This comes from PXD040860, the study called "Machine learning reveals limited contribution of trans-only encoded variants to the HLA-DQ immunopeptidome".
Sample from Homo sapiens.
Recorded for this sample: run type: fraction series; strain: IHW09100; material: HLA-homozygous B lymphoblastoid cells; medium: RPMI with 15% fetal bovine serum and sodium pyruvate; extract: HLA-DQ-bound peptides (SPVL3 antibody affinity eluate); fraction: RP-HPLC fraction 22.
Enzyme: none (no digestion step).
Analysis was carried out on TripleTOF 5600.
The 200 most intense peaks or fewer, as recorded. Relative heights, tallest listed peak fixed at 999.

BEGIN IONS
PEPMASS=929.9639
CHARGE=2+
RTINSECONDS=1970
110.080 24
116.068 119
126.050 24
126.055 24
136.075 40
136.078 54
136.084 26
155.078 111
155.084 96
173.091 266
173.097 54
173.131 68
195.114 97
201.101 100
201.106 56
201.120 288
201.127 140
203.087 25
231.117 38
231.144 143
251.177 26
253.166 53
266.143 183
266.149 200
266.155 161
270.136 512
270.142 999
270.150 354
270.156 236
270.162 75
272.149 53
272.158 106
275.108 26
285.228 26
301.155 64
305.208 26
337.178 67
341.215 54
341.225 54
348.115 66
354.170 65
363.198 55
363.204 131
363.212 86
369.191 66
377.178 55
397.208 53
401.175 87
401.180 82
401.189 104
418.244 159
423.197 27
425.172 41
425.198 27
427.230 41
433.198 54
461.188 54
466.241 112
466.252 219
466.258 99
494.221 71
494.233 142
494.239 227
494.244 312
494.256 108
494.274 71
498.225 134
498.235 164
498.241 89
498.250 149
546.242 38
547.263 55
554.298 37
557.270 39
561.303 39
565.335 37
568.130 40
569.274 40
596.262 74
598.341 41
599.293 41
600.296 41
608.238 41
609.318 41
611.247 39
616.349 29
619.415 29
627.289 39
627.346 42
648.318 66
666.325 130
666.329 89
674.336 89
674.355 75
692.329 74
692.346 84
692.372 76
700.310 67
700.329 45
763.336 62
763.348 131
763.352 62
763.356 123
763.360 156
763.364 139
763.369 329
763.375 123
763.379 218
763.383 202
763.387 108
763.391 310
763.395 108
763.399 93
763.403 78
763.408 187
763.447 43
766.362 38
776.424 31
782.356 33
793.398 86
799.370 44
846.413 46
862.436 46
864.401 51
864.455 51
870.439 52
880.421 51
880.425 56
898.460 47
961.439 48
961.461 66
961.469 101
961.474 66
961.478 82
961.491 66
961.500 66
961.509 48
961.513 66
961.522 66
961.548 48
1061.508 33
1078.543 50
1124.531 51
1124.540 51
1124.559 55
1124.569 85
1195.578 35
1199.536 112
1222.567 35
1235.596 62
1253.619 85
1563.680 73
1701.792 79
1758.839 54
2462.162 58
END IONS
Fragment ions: 116.068 (y1), 173.091 (y2), 270.142 (y3), 401.189 (y4), 498.241 (y5), 569.274 (y6), 666.329 (y7), 763.379 (y8), 864.401 (y9), 961.478 (y10), 1124.559 (y11), 201.120 (b2), 272.158 (b3), 898.460 (b8), 155.078 (y2-18), 846.413 (y9-18), 554.298 (b6-18), 880.425 (b8-18), 1078.543 (b10-18), 173.131 (a2), 870.439 (a8), 266.149 (int(PPA)), 301.155 (int(VNS)), 363.204 (int(PPAP)), 494.244 (int(PPAPM)), 561.303 (int(PTPPAP)), 136.078 (imm Y)
Possible peptides:
* TVAVNSYYPTPPAPMPGP (prob. 99%)
Modified residues: none | Share of listed intensity explained: 26% | Cleavages seen: 13 of 17 | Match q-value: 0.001 | Protein match: Lipopolysaccharide-induced tumor necrosis factor-alpha factor (LITAF, Q99732) | Position in protein: 26-43 | Taxon: Homo sapiens | Residues whose order the peaks leave open: T1-V2, V4-Y7